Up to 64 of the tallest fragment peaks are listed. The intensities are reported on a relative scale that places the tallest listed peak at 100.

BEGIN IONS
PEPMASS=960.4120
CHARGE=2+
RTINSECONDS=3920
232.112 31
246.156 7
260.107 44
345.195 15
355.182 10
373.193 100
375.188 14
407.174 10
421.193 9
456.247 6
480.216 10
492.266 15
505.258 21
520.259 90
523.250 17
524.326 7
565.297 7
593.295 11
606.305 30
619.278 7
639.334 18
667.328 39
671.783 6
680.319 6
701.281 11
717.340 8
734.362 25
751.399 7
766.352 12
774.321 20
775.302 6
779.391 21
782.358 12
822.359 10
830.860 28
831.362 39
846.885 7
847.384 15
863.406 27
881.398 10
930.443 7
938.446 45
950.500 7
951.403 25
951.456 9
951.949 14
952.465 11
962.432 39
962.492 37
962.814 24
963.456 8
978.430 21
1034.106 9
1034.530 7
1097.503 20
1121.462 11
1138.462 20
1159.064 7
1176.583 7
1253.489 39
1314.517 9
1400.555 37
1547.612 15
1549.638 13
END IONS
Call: C[Carbamidomethyl]VLFFDC[Carbamidomethyl]DEQTC[Carbamidomethyl]VAR, very strong
Calculated monoisotopic mass: 1918.8012 Da | Error: +4.3 ppm | Explained intensity: 61% | Bond coverage: 11 of 14 | Measured neutral mass: 1918.809 Da | Peptide ends: one end was not made by the enzyme | Residues the ladder does not order: C1-V2, C12-V13, A14-R15
Fragment annotation: 246.156 = y_2, 505.258 = y_4, 606.305 = y_5, 734.362 = y_6, 863.406 = y_7, 978.430 = y_8, 1138.462 = y_9, 1253.489 = y_10, 1400.555 = y_11, 1547.612 = y_12, 774.321 = y_12 2+, 830.860 = y_13 2+, 260.107 = b_2, 373.193 = b_3, 520.259 = b_4, 667.328 = b_5, 782.358 = b_6, 1314.517 = b_10, 717.340 = y_6-NH3, 355.182 = b_3-H2O, 232.112 = a_2, 345.195 = a_3, 492.266 = a_4, 639.334 = a_5, 951.403 = prec-H2O 2+, 831.362 = y_13 2+ iso1

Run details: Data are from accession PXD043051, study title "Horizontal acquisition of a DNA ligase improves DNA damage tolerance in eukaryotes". Sample source (organism): Adineta vaga. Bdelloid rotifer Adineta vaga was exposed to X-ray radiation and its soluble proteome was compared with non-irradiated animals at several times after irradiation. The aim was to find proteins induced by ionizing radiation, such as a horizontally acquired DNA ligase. Sample details: material: whole animal soluble protein extract. Proteolytic enzyme: trypsin. Instrument | timsTOF Pro.